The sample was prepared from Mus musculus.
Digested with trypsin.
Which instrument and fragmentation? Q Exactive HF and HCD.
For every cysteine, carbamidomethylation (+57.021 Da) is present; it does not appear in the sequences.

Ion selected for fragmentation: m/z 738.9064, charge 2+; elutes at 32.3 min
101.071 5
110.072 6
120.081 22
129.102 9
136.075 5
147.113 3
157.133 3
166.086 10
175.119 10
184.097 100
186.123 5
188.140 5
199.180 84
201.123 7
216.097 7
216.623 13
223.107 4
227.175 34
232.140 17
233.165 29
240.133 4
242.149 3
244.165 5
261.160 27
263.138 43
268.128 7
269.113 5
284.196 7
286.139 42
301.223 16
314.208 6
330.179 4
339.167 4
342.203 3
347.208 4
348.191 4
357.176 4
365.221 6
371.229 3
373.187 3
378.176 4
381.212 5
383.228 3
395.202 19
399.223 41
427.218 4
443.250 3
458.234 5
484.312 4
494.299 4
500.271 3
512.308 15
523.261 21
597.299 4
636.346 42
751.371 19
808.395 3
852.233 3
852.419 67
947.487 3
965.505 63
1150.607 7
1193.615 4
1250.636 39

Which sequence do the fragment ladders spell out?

The precursor, m/z 738.9064 with charge state 2+, has neutral mass 1475.798 Da.

Stepping through the y ions from the C-terminus, beginning from water plus a proton (19.018):
y1 175.119: +156.101 = R
y2 232.140: +57.021 = G
y3 395.202: +163.062 = Y
y4 523.261: +128.059 = Q
y5 636.346: +113.085 = L/I
y6 751.371: +115.025 = D
y7 852.419: +101.048 = T
y8 965.505: +113.086 = L/I
y? 1193.615: +228.110 = tentatively D + L/I, or E + V, or M + P, order unknown
y? 1250.636: +57.021 = G
From the final y ion to the whole peptide (MH+): 226.17 = a mass that would fit L/I + L/I

We read the b series from the N-terminus, starting from a proton (1.007):
b2 227.175: +226.168 = a mass that would fit L/I + L/I
b3 284.196: +57.021 = G
b? 512.308: +228.112 = tentatively D + L/I, or E + V, or M + P, order unknown

That gives <226.168>G<228.112>LTDLQYGR; these steps do not settle the rest. I and L are not distinguished.

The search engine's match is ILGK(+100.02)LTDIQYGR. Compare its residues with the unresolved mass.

226.168: IL, 226.168 by calculation
228.112: K(+100.02), 228.111 by calculation
Whole peptide: calculated 1475.798 Da, measured 1475.798.

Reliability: secure
Ions assigned:
* 101.07 = imm. Q
* 136.08 = imm. Y
* 175.12 = y1
* 199.18 = a2
* 227.18 = b2
* 232.14 = y2
* 242.15 = int(IQ)
* 284.20 = b3
* 286.14 = int(GK(+100.02))
* 314.21 = int(K(+100.02)L-CO)
* 342.20 = int(K(+100.02)L)
* 357.18 = int(DIQ)
* 378.18 = y3-NH3
* 395.20 = y3
* 399.22 = int(LGK(+100.02))
* 443.25 = int(K(+100.02)LT)
* 484.31 = a4
* 494.30 = b4-H2O
* 500.27 = int(GK(+100.02)LT)
* 512.31 = b4
* 523.26 = y4
* 636.35 = y5
* 751.37 = y6
* 852.42 = y7
* 947.49 = y8-H2O
* 965.51 = y8
* 1193.62 = y9
* 1250.64 = y10